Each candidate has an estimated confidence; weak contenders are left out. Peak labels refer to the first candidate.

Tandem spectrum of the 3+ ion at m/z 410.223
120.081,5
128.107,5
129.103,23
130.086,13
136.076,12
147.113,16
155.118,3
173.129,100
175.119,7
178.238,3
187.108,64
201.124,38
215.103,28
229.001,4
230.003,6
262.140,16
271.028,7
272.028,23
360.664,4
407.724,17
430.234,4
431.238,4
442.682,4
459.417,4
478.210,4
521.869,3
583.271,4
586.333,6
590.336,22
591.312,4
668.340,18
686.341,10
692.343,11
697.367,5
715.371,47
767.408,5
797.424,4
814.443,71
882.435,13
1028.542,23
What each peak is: {"y1": 147.113, "y2": 262.140, "y4": 430.234, "y5": 586.333, "y6": 715.371, "y7": 814.443, "y7++": 407.724, "y9": 1028.542, "b2": 201.124, "y1-H2O": 129.103, "y1-NH3": 130.086, "y6-H2O": 697.367, "y7-NH3": 797.424, "a2": 173.129, "internal-VD-CO": 187.108, "internal-VD": 215.103}
Putative IDs:
#1 TVDVVERPADK (99%)
Modified residues: none; Chemical formula: C52H89N15O19; Theoretical neutral mass: 1227.6459 Da; Cleavages seen: 7 of 10

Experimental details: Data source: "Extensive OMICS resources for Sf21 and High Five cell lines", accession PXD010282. The study covers Spodoptera frugiperda and Trichoplusia ni. Experimental condition: strain: High Five; material: cells; extract: tryptic peptides, high pH reversed-phase prefractionated; method: MaxQuant Andromeda peak list, HCD FTMS. Protease used: trypsin. Charge deconvolution was applied to those fragments whose charge was readable.